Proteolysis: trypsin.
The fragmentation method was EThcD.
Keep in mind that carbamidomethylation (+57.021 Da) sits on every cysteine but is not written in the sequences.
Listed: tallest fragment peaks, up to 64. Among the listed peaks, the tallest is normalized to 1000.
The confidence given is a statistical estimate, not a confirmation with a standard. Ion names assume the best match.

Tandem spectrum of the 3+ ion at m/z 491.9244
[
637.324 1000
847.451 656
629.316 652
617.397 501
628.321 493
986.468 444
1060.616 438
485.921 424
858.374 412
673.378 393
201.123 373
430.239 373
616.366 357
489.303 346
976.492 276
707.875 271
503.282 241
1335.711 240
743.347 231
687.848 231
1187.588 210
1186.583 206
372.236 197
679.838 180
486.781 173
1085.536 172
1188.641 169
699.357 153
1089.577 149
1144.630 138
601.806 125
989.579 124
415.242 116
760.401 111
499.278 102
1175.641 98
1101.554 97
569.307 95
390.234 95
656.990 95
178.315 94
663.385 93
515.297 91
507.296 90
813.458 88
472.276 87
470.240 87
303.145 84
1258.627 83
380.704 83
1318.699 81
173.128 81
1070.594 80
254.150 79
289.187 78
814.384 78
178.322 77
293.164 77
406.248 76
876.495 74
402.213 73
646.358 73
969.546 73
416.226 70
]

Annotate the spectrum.
303.145 = y2, 402.213 = y3, 515.297 = y4, 1101.554 = y9, 601.806 = y10²⁺, 637.324 = y11²⁺, 687.848 = y12²⁺, 499.278 = z4, 628.321 = z5, 743.347 = z6, 858.374 = z7, 986.468 = z8, 1085.536 = z9, 1186.583 = z10, 629.316 = z11²⁺, 679.838 = z12²⁺, 201.123 = b2, 472.276 = b5, 1318.699 = b12, 289.187 = c3, 390.234 = c4, 489.303 = c5, 617.397 = c6, 847.451 = c8, 976.492 = c9, 1089.577 = c10, 1188.641 = c11, 1335.711 = c12, 1187.588 = z10+H, 1258.627 = z11+H, 254.150 = b3-H2O, 173.128 = a2, 485.921 = parent-H2O³⁺

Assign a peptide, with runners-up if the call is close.
VTATVKDDEIVFH
Estimated confidence: 99%
Apparently also in the isolation window: KM[Oxidation]LTGVNVLADAVK, 3+, precursor 492.28. Ions: 503.282 = y5, 616.366 = y6, 646.358 = b6, 760.401 = b7